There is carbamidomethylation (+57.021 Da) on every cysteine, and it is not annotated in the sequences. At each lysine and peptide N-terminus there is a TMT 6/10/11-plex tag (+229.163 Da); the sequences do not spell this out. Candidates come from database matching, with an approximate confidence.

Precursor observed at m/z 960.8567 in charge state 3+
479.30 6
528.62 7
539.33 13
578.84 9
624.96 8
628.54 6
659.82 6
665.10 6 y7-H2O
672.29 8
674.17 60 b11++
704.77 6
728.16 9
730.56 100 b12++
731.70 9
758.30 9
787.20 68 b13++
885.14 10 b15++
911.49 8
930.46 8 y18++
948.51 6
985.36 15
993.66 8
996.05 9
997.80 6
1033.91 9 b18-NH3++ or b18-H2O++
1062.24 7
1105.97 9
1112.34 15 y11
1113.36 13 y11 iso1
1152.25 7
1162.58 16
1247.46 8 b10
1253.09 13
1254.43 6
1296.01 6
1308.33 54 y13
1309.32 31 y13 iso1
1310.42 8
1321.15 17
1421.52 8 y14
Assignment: HIADLAGNPEVILPVPAFNVINGGSH
Confidence: 60%
Observed mass: 2879.548 Da

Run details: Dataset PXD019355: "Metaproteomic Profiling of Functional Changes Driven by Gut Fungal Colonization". Taxon: Mus musculus. Sample details: material: jejunal tissue. Cleavage enzyme: trypsin. These are CID spectra acquired on Orbitrap Fusion Lumos. Expect fragment mass errors of up to 0.5 m/z.